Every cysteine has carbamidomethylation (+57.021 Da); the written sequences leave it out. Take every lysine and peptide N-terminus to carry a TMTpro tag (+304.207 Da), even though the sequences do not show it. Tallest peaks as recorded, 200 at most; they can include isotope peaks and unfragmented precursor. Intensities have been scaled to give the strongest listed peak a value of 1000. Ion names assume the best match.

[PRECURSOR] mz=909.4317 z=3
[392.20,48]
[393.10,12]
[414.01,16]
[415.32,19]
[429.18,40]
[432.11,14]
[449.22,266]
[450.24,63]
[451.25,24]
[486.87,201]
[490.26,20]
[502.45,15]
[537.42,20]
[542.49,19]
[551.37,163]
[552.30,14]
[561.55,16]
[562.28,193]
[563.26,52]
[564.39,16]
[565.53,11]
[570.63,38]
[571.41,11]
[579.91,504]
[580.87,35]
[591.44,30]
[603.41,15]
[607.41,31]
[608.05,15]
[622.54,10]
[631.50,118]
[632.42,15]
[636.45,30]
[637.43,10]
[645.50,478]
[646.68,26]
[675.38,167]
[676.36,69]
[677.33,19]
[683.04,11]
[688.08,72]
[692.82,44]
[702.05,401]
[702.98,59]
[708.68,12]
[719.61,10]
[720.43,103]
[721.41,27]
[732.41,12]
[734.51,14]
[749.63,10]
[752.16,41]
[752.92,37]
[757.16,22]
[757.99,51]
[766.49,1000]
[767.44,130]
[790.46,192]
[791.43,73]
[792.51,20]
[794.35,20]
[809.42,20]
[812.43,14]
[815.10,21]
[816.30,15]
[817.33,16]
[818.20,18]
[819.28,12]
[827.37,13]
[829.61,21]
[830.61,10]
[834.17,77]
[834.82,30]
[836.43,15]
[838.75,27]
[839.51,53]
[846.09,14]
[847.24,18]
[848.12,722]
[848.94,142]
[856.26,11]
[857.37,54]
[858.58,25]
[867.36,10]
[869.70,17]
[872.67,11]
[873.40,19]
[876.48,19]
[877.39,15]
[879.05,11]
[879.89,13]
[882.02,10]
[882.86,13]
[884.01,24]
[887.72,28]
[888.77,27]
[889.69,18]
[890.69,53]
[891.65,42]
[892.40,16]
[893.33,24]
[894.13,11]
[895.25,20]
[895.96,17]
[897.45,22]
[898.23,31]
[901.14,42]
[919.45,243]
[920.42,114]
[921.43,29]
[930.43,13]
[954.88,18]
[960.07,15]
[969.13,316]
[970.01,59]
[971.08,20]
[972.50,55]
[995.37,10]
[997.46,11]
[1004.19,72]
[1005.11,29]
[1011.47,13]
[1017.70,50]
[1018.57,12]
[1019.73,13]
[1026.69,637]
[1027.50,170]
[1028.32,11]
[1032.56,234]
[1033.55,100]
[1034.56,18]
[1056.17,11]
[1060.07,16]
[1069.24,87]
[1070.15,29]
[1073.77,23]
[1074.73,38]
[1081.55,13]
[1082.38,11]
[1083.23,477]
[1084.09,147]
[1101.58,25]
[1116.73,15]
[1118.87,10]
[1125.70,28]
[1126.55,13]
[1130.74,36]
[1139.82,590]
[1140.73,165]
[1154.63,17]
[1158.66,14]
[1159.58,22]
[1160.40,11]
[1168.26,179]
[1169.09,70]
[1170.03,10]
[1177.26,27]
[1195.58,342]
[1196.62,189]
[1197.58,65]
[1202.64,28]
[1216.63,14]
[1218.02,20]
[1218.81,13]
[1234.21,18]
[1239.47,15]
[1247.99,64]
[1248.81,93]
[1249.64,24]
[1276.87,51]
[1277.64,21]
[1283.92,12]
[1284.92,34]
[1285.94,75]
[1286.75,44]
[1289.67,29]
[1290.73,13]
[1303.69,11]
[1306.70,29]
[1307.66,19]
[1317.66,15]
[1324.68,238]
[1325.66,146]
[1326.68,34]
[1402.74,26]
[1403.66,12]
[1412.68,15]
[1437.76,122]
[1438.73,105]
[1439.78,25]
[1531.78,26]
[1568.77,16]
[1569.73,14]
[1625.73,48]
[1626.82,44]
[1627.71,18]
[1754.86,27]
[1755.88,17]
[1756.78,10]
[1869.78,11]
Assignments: 392.20 is y3 +CGR; 449.22 is y4 +G; 562.28 is y5 +I; 675.38 is y6 +I; 790.46 is y7 +D; 919.45 is y8 +E; 1032.56 is y9 +L; 1195.58 is y10 +Y; 1324.68 is y11 +E; 1437.76 is y12 +L; 1625.73 is y14 +GM; 1754.86 is y15 +E; 1004.19 is y17++ +HD; 490.26 is b2 +GQ; 591.44 is b3 +T; 720.43 is b4 +E; 857.37 is b5 +H; 972.50 is b6 +D; 486.87 is b6++; 1101.58 is b7 +E; 551.37 is b7++; 579.91 is b8++ +G; 1289.67 is b9 +M; 645.50 is b9++; 1402.74 is b10 +L; 702.05 is b10++; 1531.78 is b11 +E; 766.49 is b11++; 848.12 is b12++ +Y; 969.13 is b14++ +LE; 1026.69 is b15++ +D; 1083.23 is b16++ +I; 1139.82 is b17++ +I; 1168.26 is b18++ +G; 393.10 is y3 isotope; 450.24 is y4 isotope; 563.26 is y5 isotope; 676.36 is y6 isotope; 721.41 is b4 isotope; 791.43 is y7 isotope; 920.42 is y8 isotope; 1033.55 is y9 isotope; 1196.62 is y10 isotope; 1290.73 is b9 isotope; 1325.66 is y11 isotope; 1403.66 is b10 isotope; 1438.73 is y12 isotope; 1626.82 is y14 isotope; 1755.88 is y15 isotope
Potential peptides:
#1 GQTEHDEGMLEYLEDIIGCGR, confident, 99%
Chemical formula: C108[13C]7H181N29[15N]2O41S2
Mass error: +3.1 ppm
Matched intensity: 68%
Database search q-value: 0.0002
Protein's organism: Homo sapiens
Order taken from the database: G1-Q2, C19-R21

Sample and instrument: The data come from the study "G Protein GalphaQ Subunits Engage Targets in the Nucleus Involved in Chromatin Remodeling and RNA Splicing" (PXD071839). Sample organism: Homo sapiens. Conditions of this sample: strain: HEK293A; material: cells; extract: streptavidin pulldown of biotinylated proteins; multiplexed conditions: Galphaq(Q209L)-TurboID, Galphaq(wild type)-TurboID, TurboID-CaaX control. Protease: trypsin. These are CID spectra acquired on Orbitrap Fusion. Fragments were measured at unit resolution, so match them within 0.5 m/z.